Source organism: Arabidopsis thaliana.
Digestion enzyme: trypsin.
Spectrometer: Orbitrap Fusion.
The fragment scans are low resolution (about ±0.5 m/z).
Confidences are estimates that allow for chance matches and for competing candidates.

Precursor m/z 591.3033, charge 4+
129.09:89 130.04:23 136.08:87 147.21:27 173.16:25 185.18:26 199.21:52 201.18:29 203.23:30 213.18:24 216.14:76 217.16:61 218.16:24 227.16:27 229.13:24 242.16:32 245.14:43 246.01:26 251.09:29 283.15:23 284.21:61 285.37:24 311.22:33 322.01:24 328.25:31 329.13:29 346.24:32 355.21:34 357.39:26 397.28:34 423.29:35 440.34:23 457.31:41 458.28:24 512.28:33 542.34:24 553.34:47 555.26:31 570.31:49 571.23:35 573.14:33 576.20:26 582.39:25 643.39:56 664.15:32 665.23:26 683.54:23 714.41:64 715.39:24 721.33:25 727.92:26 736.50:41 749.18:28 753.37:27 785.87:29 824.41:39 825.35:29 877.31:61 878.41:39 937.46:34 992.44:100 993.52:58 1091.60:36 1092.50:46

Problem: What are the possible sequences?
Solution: SKIQLLNQTNMVDYAMDIHK
Conf.: 0.99
Other possibilities: none

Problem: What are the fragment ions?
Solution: 147.21 = y1, 284.21 = y2, 397.28 = y3, 512.28 = y4, 643.39 = y5, 714.41 = y6, 877.31 = y7, 992.44 = y8, 1091.60 = y9, 216.14 = b2, 457.31 = b4, 229.13 = b4^2, 570.31 = b5, 683.54 = b6, 129.09 = y1-H2O, 311.22 = b3-H2O, 553.34 = b5-NH3, 542.34 = a5, 199.21 = y3^2 or b2-NH3, 440.34 = b4-NH3 or y11-H2O^3, 136.08 = immonium Y, 715.39 = y6 isotope, 878.41 = y7 isotope, 993.52 = y8 isotope

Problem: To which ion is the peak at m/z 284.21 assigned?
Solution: The m/z 284.21 peak is y2, meaning the last 2 residues (HK), charge 1+.